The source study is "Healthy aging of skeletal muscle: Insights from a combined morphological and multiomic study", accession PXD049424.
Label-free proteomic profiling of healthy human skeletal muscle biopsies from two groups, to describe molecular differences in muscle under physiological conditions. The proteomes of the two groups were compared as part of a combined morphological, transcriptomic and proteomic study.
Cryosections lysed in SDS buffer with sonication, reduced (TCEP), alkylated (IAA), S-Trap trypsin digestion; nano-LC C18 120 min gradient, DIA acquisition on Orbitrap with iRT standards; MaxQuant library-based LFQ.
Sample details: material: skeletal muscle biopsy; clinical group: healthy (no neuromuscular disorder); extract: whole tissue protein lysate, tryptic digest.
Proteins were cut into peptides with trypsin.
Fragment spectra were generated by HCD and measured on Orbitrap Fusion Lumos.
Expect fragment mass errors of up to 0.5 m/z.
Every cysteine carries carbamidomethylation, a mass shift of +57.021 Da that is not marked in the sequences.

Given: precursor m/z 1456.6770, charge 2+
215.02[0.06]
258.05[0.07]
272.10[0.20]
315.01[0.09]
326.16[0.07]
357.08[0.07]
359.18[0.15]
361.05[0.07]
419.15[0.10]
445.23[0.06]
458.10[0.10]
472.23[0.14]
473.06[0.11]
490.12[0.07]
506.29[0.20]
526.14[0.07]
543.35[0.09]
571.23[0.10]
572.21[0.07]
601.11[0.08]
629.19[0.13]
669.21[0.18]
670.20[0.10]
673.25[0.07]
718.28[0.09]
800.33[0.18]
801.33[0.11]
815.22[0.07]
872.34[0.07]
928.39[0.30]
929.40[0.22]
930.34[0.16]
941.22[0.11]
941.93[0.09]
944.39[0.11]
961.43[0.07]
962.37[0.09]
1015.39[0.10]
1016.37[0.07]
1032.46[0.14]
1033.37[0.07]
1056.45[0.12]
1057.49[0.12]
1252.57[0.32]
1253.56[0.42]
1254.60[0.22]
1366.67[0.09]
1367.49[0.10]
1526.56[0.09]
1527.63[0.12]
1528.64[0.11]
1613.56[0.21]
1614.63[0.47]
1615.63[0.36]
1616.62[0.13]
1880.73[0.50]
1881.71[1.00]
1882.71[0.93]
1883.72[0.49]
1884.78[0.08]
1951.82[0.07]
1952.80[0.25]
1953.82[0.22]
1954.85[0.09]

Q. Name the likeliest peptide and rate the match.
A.
1) LTEQVFNEAPGISCNPVQGAMYSFPR, probability 0.90

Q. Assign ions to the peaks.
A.
| m/z | ion |
|---|---|
| 1880.73 | y17 |
| 1252.57 | y11 |
| 928.39 | y8 |
| 929.40 | y8+i |
| 1613.56 | y14 |
| 506.29 | y4 |
| 272.10 | y2 |
| 800.33 | y6 |
| 669.21 | y5 |
| 472.23 | b4 |
| 1032.46 | b9 |
| 1056.45 | y9 |
| 941.22 | y17²⁺ |
| 801.33 | y6+i |
| 944.39 | b8-NH3 |
| 571.23 | b5 |
| 1015.39 | b9-NH3 |
| 419.15 | y3 |
| 670.20 | y5+i |
| 543.35 | a5 |
| 718.28 | b6 |
| 1366.67 | y12 |
| 1526.56 | y13 |
| 1016.37 | b9-NH3+i |
| 326.16 | b3-H2O |
| 1033.37 | b9+i |
| 961.43 | b8 |
| 1951.82 | y18 |
| 815.22 | b7-NH3 |
| 215.02 | b2 |

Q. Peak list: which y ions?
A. y2, y3, y4, y5, y6, y8, y9, y11, y12, y13, y14, y17 and y18.

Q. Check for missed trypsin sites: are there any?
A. Zero.

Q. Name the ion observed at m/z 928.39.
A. The peak at m/z 928.39 is assigned to y8, which represents the last 8 residues (GAMYSFPR), charge 1+.